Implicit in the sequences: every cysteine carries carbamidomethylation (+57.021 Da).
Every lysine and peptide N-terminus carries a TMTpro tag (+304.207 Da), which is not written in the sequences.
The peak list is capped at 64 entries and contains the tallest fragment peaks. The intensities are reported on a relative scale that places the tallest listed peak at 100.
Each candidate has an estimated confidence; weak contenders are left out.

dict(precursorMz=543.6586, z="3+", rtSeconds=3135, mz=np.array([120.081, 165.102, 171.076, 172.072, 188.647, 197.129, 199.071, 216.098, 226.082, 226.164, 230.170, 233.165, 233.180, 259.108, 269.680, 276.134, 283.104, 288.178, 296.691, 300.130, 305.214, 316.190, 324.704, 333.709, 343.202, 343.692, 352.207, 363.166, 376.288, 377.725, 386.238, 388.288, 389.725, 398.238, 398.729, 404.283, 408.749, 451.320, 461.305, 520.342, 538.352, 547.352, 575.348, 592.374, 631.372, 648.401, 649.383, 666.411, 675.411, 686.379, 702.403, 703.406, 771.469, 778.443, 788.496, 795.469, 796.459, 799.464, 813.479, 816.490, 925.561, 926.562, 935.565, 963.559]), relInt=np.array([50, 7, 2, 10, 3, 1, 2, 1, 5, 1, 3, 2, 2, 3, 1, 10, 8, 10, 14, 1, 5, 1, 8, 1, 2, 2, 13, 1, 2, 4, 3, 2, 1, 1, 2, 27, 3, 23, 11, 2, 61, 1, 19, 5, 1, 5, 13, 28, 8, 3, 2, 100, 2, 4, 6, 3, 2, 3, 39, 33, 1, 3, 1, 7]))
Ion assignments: [(451.320, "y1"), (226.164, "y1^2"), (538.352, "y2"), (269.680, "y2^2"), (666.411, "y3"), (333.709, "y3^2"), (813.479, "y4"), (926.562, "y5"), (404.283, "b1"), (461.305, "b2"), (575.348, "b3"), (703.406, "b4"), (816.490, "b5"), (963.559, "b6"), (520.342, "y2-H2O"), (648.401, "y3-H2O"), (649.383, "y3-NH3"), (324.704, "y3-H2O^2"), (795.469, "y4-H2O"), (796.459, "y4-NH3"), (398.238, "y4-H2O^2"), (398.729, "y4-NH3^2"), (686.379, "b4-NH3"), (799.464, "b5-NH3"), (376.288, "a1"), (547.352, "a3"), (675.411, "a4"), (788.496, "a5"), (935.565, "a6"), (172.072, "internal-GN"), (216.098, "internal-QS"), (276.134, "internal-FQ"), (300.130, "internal-GNQ"), (363.166, "internal-FQS"), (120.081, "imm. F"), (305.214, "whole tag")]
Top candidate: VGNQIFQSK
ID confidence: 99%
Modifications: only the fixed ones
Calculated mass: 1627.9543 Da
Share of listed intensity explained: 82%
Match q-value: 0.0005
Protein match: Extended synaptotagmin-2 (Esyt2, Q3TZZ7)
Protein positions: 344-352
Species: Mus musculus
Precursor neutral mass: 1627.954 Da
Residues whose order the peaks leave open: none

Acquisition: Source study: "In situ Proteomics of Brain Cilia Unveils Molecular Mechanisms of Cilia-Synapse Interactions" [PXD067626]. Source species: Mus musculus. Proteolytic enzyme: trypsin. Fragmentation was done with HCD.